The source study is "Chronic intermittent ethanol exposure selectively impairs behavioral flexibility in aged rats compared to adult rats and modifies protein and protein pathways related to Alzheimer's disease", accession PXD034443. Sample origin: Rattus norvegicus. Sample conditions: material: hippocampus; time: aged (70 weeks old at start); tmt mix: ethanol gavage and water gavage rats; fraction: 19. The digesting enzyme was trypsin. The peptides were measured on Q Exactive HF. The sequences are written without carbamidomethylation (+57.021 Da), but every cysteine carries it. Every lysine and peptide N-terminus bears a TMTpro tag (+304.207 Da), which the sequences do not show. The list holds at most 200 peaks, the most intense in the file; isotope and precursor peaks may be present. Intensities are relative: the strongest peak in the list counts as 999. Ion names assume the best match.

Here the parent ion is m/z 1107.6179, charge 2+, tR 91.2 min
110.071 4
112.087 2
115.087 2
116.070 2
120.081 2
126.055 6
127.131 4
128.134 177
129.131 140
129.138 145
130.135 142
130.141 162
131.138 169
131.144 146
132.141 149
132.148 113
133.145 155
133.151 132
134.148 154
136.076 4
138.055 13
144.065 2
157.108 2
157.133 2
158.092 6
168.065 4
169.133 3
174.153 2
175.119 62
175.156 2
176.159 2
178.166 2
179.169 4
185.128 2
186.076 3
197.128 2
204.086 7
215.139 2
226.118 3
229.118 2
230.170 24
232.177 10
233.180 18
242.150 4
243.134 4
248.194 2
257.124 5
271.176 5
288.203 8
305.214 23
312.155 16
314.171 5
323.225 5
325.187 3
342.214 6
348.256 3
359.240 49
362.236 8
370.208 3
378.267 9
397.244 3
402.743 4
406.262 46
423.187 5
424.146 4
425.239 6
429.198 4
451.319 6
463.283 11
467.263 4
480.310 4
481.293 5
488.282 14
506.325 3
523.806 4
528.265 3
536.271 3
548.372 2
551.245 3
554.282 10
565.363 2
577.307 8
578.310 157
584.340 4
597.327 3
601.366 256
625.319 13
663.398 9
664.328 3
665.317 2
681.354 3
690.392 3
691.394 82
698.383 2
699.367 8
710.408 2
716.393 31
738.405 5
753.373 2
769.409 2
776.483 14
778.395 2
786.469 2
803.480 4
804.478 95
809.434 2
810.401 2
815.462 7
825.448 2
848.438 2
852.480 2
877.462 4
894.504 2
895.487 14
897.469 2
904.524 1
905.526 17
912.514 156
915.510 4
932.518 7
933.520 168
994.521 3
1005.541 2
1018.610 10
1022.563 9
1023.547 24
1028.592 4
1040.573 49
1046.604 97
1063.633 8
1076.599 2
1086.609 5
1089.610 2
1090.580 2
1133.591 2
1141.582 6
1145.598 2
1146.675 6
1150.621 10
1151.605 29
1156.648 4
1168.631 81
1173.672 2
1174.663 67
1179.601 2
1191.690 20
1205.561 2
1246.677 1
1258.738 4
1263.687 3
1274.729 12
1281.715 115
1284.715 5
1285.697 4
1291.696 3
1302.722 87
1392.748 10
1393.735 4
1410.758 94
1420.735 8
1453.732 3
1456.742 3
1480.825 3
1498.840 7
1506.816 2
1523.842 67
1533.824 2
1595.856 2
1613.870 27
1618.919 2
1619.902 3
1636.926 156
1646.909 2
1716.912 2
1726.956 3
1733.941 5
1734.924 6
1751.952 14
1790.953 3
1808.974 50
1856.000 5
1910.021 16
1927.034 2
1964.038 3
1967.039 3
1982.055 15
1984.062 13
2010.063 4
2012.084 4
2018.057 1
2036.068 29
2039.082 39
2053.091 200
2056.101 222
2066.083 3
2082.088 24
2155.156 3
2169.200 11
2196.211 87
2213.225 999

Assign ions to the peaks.
- 175.119: y(1) +R
- 288.203: y(2) +L
- 359.240: y(3) +A
- 488.282: y(4) +E
- 601.366: y(5) +L
- 716.393: y(6) +D
- 815.462: y(7) +V
- 912.514: y(8) +P
- 1040.573: y(9) +Q
- 1168.631: y(10) +Q
- 1281.715: y(11) +I
- 1410.758: y(12) +E
- 1523.842: y(13) +L
- 1636.926: y(14) +L
- 1751.952: y(15) +D
- 1808.974: y(16) +G
- 406.262: b(1) +T
- 463.283: b(2) +G
- 578.310: b(3) +D
- 691.394: b(4) +L
- 804.478: b(5) +L
- 933.520: b(6) +E
- 1046.604: b(7) +I
- 1174.663: b(8) +Q
- 1302.722: b(9) +Q
- 1498.840: b(11) +PV
- 1613.870: b(12) +D
- 1726.956: b(13) +L
- 1856.000: b(14) +E
- 1927.034: b(15) +A
- 157.108: y(1)-H2O
- 158.092: y(1)-NH3
- 271.176: y(2)-NH3
- 342.214: y(3)-NH3
- 584.340: y(5)-NH3
- 698.383: y(6)-H2O
- 699.367: y(6)-NH3
- 894.504: y(8)-H2O
- 895.487: y(8)-NH3
- 1022.563: y(9)-H2O
- 1023.547: y(9)-NH3
- 1150.621: y(10)-H2O
- 1151.605: y(10)-NH3
- 1392.748: y(12)-H2O
- 1506.816: y(13)-NH3
- 1618.919: y(14)-H2O
- 1619.902: y(14)-NH3
- 1733.941: y(15)-H2O
- 1734.924: y(15)-NH3
- 1790.953: y(16)-H2O
- 786.469: b(5)-H2O
- 915.510: b(6)-H2O
- 1028.592: b(7)-H2O
- 1156.648: b(8)-H2O
- 1284.715: b(9)-H2O
- 1285.697: b(9)-NH3
- 1480.825: b(11)-H2O
- 1595.856: b(12)-H2O
- 1910.021: b(15)-NH3
- 378.267: a(1)
- 663.398: a(4)
- 776.483: a(5)
- 905.526: a(6)
- 1018.610: a(7)
- 1146.675: a(8)
- 1274.729: a(9)
- 157.133: int AL-CO
- 169.133: int PV-CO
- 185.128: int AL
- 197.128: int PV
- 215.139: int LE-CO
- 226.118: int QP
- 229.118: int DL
- 242.150: int IQ
- 243.134: int LE
- 257.124: int QQ
- 312.155: int PVD
- 314.171: int LEA
- 325.187: int QPV
- 370.208: int IQQ
- 425.239: int PVDL
- 429.198: int DLEA
- 467.263: int IQQP
- 554.282: int PVDLE
- 625.319: int PVDLEA
- 112.087: R-NH3 immonium
- 305.214: tag ion
- 127.131: tag reporter
- 128.134: tag reporter
- 129.131: tag reporter
- 129.138: tag reporter
- 130.135: tag reporter
- 130.141: tag reporter
- 131.138: tag reporter
- 131.144: tag reporter
- 132.141: tag reporter
- 132.148: tag reporter
- 133.145: tag reporter
- 133.151: tag reporter
- 134.148: tag reporter

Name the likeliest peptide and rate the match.
TGDLLEIQQPVDLEALR (0.99)

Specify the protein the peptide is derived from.
5-oxoprolinase (Oplah, P97608), residues 157 to 173.